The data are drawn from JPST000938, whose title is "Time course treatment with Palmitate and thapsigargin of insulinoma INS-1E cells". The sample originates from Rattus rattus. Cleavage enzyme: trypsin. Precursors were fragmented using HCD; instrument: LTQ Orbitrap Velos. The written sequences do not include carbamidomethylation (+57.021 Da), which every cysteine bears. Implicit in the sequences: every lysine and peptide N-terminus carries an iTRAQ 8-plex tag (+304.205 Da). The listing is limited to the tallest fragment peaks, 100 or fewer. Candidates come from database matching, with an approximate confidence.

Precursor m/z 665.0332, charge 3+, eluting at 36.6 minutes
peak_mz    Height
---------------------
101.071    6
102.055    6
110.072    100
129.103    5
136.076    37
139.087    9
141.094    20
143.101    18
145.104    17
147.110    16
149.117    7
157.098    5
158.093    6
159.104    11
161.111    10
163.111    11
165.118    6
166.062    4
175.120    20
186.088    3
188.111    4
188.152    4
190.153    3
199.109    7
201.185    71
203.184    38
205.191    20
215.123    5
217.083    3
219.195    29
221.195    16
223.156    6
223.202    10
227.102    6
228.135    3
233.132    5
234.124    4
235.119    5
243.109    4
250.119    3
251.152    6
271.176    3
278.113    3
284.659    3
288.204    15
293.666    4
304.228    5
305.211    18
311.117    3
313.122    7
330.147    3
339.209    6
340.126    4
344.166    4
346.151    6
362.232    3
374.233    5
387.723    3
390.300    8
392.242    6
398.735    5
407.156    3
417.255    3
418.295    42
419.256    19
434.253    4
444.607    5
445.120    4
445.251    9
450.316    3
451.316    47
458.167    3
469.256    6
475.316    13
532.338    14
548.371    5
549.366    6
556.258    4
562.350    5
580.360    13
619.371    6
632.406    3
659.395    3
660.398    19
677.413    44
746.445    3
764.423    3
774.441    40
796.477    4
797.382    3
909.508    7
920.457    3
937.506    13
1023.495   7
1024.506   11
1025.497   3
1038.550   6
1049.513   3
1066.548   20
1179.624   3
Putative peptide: LGGQNYELHPEK (firm)
Chemical formula: C75[13C]14H141N23[15N]2O26 | Error: -5.6 ppm | From protein: Cathepsin D (Ctsd, P24268)
Labelled peaks:
y1 +K	451.316
y2 +E	580.360
y3 +P	677.413
y3^2	339.209
b1 +L	418.295
b2 +G	475.316
b3 +G	532.338
b4 +Q	660.398
b5 +N	774.441
b6 +Y	937.506
b7 +E	1066.548
b8 +L	1179.624
y2-18	562.350
y3-18	659.395
y4-18^2	398.735
b7-17	1049.513
a1	390.300
a4	632.406
a5	746.445
a6	909.508
a7	1038.550
internal GQ-28	158.093
internal GQ	186.088
internal PE-28	199.109
internal LH-28	223.156
internal PE	227.102
internal HP	235.119
internal QN	243.109
internal NY-28	250.119
internal LH	251.152
internal NY	278.113
internal NYE	407.156
Q immonium	101.071
E immonium	102.055
H immonium	110.072
Y immonium	136.076
tag ion	305.211